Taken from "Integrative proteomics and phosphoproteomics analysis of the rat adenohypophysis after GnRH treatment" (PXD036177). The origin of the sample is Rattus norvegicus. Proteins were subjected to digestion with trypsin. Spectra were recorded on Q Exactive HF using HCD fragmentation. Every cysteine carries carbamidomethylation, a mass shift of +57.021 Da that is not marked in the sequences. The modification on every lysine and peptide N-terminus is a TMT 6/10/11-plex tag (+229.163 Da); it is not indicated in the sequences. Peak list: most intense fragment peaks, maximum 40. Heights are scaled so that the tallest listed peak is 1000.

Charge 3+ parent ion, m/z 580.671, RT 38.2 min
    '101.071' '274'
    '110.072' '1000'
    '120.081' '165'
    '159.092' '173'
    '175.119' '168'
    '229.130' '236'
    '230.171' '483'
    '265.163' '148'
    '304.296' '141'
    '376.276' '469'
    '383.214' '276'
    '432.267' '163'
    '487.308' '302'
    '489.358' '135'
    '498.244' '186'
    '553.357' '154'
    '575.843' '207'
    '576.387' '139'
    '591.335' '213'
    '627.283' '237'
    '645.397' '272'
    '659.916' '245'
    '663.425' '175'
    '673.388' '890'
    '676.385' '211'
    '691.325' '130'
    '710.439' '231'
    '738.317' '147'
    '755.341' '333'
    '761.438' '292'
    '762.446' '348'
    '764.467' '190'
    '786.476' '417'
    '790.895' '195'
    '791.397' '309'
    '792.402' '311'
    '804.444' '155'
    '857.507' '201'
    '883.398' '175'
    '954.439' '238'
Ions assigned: 376.28: y1 +K; 489.36: y2 +L; 576.39: y3 +S; 663.43: y4 +S; 764.47: y5 +T; 432.27: b2 +TT; 676.39: b4 +PF; 804.44: b5 +Q; 101.07: immonium Q; 120.08: immonium F; 230.17: cleaved tag
Peptide: TTPFQATTSSLK (99%)
Elemental formula: C72[13C]8H132N16[15N]2O24; Theoretical neutral mass: 1738.9871 Da; Explained intensity: 24%; Bond coverage: 8 of 11; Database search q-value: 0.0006; From protein: Complement component C1q receptor (Cd93, Q9ET61); Location: 201-212; Organism: Rattus norvegicus; Stretches of unproven order: T1-T2, P3-F4, A6-T7